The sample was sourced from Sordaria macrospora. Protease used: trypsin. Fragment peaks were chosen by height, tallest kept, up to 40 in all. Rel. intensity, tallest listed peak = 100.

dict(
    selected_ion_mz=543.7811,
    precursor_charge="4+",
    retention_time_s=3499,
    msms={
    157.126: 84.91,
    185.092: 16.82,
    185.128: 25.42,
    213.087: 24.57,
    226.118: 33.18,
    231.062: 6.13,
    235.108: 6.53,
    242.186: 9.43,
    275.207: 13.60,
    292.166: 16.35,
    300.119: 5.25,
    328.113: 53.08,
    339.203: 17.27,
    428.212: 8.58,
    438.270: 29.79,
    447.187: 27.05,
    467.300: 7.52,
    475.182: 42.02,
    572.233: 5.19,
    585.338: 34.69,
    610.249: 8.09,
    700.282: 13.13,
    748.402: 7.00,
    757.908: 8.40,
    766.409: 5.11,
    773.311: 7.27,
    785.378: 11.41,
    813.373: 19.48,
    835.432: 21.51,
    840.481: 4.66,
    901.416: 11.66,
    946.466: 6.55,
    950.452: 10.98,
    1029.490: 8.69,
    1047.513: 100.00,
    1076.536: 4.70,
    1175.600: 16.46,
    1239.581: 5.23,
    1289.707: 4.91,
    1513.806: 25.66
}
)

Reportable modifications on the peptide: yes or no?
No modification to report.

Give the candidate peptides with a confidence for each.
AIPDDFPQLKPDSYFYKK, 99%

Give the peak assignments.
1047.513 is y8+; 328.113 is internal PDD; 475.182 is internal PDDF; 585.338 is y4+; 438.270 is y3+; 1513.806 is y12+; 185.128 is b2+; 835.432 is y6+; 339.203 is internal PQL; 1175.600 is y9+; 275.207 is y2+; 785.378 is b14-H2O++; 950.452 is y7+; 428.212 is internal KPDS; 610.249 is internal PDSYF; 467.300 is internal PQLK; 773.311 is internal PDSYFY; 748.402 is y5+; 300.119 is internal PDS; 572.233 is internal PDDFP

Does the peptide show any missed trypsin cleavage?
1 left uncut: after K17.

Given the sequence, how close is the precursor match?
The computed m/z is 543.7808; the error is therefore +0.6 ppm.

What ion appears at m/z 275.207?
m/z 275.207 is y2+: the last 2 residues (KK), charge 1+.

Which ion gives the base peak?
Assignment for m/z 1047.513: y8+, i.e. the last 8 residues (PDSYFYKK), charge 1+.